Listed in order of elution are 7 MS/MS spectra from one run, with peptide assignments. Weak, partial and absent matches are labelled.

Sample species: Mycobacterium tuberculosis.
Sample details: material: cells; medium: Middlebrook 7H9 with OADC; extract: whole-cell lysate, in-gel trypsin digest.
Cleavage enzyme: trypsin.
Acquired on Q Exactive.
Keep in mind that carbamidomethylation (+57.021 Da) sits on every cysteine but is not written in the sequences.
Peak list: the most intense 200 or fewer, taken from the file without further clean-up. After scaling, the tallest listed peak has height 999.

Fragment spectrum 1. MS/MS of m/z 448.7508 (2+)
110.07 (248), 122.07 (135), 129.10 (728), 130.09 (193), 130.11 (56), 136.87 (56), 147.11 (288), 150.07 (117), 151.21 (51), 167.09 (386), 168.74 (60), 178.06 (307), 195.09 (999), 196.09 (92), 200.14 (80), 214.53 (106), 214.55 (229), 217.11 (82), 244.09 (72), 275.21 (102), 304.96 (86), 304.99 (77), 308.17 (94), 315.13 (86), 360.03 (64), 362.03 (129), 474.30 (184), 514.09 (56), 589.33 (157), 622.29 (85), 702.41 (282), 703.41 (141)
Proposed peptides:
#1 GHLDAGAKK (0.99)
Formula: C38H65N13O12 | Calculated monoisotopic mass: 895.4876 Da | Error: -0.6 ppm | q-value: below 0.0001
Peak identities:
  195.09 b2
  129.10 y1-H2O
  167.09 a2
  147.11 y1
  702.41 y7
  110.07 imm. H
  130.09 y1-NH3
  474.30 y5
  589.33 y6
  703.41 y7 iso1
  275.21 y2
  308.17 b3
  196.09 b2 iso1
  315.13 DAGA internal
  622.29 b7
  200.14 AK internal
  244.09 DAG internal
  130.11 y1-H2O iso1

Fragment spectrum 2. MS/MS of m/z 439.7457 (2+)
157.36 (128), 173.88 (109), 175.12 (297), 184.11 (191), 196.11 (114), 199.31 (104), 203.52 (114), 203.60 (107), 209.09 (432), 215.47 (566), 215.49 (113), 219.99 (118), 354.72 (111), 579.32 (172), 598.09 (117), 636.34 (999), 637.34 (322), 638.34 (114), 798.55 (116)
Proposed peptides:
#1 NKGAVAYR (0.90)
Formula: C38H63N13O11 | Calculated monoisotopic mass: 877.4770 Da | Error: -0.2 ppm | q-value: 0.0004
Peak identities:
  636.34 y6
  637.34 y6 iso1
  175.12 y1
  579.32 y5
  638.34 y6 iso2

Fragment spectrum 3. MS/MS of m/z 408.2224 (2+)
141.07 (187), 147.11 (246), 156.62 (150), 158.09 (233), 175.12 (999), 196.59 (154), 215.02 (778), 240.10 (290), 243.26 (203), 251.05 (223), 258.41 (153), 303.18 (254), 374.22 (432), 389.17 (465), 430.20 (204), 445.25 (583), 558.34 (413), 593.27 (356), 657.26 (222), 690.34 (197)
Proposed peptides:
#1 EQLAAAGR (0.99)
Formula: C33H58N12O12 | Calculated monoisotopic mass: 814.4297 Da | Error: +0.7 ppm | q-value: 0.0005
Peak identities:
  175.12 y1
  445.25 y5
  374.22 y4
  558.34 y6
  240.10 b2-H2O
  303.18 y3
  158.09 y1-NH3

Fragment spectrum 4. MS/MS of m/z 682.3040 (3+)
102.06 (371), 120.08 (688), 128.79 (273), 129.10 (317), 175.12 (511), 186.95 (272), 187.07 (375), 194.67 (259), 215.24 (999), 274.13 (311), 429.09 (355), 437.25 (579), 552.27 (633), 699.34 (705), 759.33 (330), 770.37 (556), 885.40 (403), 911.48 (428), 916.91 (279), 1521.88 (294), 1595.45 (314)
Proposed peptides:
#1 SGTAHYAASGEQDAFDYVR (0.90)
Formula: C88H125N25O32 | Calculated monoisotopic mass: 2043.8922 Da | Error: -1.0 ppm | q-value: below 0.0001
Peak identities:
  699.34 y5
  120.08 imm. F
  552.27 y4
  437.25 y3
  770.37 y6
  175.12 y1
  885.40 y7
  187.07 GE internal
  102.06 imm. E
  759.33 b8

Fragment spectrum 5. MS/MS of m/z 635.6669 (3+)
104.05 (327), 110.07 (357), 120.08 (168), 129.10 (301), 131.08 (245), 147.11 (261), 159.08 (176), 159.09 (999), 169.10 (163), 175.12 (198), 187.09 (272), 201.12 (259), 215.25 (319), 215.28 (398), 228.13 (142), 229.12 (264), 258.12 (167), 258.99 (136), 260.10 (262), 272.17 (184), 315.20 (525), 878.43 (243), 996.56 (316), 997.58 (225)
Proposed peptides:
#1 SAWAAVDAHPEGVSVLPAK (0.60)
Peak identities:
  159.09 imm. W
  315.20 y3
  110.07 imm. H
  996.56 y10
  129.10 y1-H2O
  147.11 y1
  201.12 y2-NH3
  131.08 a2
  159.08 b2
  258.12 AW internal
  169.10 PA internal

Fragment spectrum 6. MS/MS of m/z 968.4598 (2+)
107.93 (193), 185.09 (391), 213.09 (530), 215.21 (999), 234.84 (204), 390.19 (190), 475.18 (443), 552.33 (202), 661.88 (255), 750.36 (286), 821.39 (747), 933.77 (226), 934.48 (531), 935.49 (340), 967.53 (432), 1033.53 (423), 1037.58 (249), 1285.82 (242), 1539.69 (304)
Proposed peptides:
#1 LAPDFDDEVIAQSCVTR (0.90)
Formula: C82H130N22O30S | Calculated monoisotopic mass: 1934.9044 Da | Error: +0.3 ppm | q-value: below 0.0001
Peak identities:
  821.39 y7
  934.48 y8
  475.18 PDFD internal
  1033.53 y9
  1539.69 y13
  750.36 y6

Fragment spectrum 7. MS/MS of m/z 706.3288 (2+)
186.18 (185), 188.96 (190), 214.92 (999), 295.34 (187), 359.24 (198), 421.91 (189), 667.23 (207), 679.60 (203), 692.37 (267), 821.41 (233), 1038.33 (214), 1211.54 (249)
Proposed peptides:
#1 VTTCEEFADALR (0.90)
Formula: C59H94N16O22S | Calculated monoisotopic mass: 1410.6449 Da | Error: -1.3 ppm | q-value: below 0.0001
Peak identities:
  692.37 y6
  1211.54 y10
  821.41 y7
  359.24 y3